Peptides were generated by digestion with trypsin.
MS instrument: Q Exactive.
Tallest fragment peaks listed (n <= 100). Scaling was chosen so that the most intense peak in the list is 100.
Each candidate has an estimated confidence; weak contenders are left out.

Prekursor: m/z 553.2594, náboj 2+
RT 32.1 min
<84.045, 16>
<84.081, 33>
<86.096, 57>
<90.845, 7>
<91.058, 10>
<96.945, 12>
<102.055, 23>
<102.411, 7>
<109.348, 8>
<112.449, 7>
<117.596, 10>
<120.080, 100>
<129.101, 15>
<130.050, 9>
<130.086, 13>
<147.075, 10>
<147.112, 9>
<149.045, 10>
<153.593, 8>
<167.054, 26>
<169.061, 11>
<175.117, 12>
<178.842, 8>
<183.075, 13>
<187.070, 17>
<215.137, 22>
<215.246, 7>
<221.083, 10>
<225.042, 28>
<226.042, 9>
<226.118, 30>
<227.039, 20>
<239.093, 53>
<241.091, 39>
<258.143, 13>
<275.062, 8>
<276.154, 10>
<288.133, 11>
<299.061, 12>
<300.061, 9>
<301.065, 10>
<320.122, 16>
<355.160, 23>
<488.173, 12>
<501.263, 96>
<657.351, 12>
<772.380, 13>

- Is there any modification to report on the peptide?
  No modifications to list.

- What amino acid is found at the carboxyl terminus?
  K (lysine).

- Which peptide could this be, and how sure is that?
  #1 EGFDGVPQEK | 0.99

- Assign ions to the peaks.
  84.05 imm E-H2O, 84.08 imm K-NH3, 102.06 a1, 120.08 imm F, 129.10 y1-H2O, 130.09 y1-NH3, 147.11 y1, 169.06 b2-H2O, 187.07 b2, 258.14 y2-H2O, 276.15 y2, 320.12 internal-GFD, 355.16 internal-PQE, 488.17 b5-H2O, 501.26 y4, 657.35 y6, 772.38 y7

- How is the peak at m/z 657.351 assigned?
  Ion: y6. m/z: 657.351. Corresponds to the last 6 residues (GVPQEK), charge 1+.